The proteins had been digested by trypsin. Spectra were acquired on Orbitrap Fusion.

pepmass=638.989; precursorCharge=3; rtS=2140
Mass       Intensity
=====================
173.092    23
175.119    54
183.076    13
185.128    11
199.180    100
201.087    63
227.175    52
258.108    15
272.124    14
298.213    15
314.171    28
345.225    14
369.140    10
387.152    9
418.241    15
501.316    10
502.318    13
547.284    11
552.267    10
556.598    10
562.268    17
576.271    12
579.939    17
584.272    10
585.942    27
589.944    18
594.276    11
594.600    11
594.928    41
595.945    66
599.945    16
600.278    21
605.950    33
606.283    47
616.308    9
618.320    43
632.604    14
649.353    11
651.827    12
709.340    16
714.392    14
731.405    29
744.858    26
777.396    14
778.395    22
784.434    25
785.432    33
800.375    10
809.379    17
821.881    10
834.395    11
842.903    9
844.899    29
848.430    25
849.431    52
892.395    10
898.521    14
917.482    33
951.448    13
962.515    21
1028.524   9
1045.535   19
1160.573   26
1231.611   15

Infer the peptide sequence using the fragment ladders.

Precursor m/z = 638.989, charge = 3+, neutral mass = 1913.945 Da.

y ladder from the C-terminus, baseline water + proton = 19.018:
y1 175.119: +156.101 = R
y3 418.241: +243.122 = a gap, perhaps D + K, or R + S
y4 547.284: +129.043 = E
y5 618.320: +71.036 = A
y6 731.405: +113.085 = L/I
y7 917.482: +186.077 = W
y8 1045.535: +128.053 = Q
y9 1160.573: +115.038 = D
y10 1231.611: +71.038 = A
Step from the final y ion to the whole peptide (MH+): 683.34 = a gap, not read here

Stepping through the b ions from the N-terminus, beginning from a proton (1.007):
b2 227.175: +226.168 = maybe L/I + L/I
b3 298.213: +71.038 = A

Joining the ladders at b 298.213 and y 1231.611: 386.14 = a gap, not read here

Result: {226.168}A{386.14}ADQWLAE{243.122}R, incomplete where a mass is shown. I and L are not distinguished.

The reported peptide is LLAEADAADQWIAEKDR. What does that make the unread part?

LL accounts for the 226.168 gap (calc. 226.168).
EADA accounts for the 386.14 gap (calc. 386.144).
KD accounts for the 243.122 gap (calc. 243.122).
Whole peptide: calculated 1913.948 Da, measured 1913.945.

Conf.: 99%
Ions assigned: 175.119 = y1, 199.180 = a2, 227.175 = b2, 258.108 = internal ADA, 272.124 = internal AEA, 298.213 = b3, 314.171 = internal LAE, 387.152 = internal AEAD, 418.241 = y3, 547.284 = y4, 616.308 = y10 2+, 618.320 = y5, 651.827 = y11 2+, 709.340 = y12 2+, 731.405 = y6, 744.858 = y13 2+, 800.375 = y14-H2O 2+, 809.379 = y14 2+, 844.899 = y15 2+, 917.482 = y7, 1028.524 = y8-NH3, 1045.535 = y8, 1160.573 = y9, 1231.611 = y10